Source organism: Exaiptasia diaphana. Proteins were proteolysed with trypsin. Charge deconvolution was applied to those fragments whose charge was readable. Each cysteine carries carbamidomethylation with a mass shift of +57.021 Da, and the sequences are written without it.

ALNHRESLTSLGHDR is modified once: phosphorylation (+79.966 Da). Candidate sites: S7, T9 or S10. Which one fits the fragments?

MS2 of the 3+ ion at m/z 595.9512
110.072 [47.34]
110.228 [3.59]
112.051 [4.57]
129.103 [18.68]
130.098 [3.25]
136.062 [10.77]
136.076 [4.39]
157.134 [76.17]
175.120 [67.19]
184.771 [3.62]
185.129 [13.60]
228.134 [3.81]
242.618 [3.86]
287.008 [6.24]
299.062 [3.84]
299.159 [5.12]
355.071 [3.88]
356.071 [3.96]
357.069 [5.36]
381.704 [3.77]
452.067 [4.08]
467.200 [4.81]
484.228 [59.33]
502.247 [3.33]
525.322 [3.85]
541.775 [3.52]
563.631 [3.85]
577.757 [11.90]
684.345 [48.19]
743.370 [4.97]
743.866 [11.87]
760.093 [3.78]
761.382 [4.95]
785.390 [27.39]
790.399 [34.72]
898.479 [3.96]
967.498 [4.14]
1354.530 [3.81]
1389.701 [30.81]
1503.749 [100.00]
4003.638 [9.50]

When tested against y7 at 785.390 and y8 at 898.479, the placement at S7 holds and the placement at T9 does not. It is S7, and not S10, that fits y6 at 684.345, y7 at 785.390 and y8 at 898.479. Localized to S7: ALNHRES[+79.9663]LTSLGHDR.

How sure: 99%
Fragment ions: y1 175.12, y4 484.23, y4(2+) 242.62, y5(2+) 299.16, y6 684.35, y7 785.39, y8 898.48, b2 185.13, y4-17 467.20, y9-98 967.50, y12-98 1389.70, y13-98 1503.75, b7-98 790.40, a2 157.13, internal LN 228.13, immonium H 110.07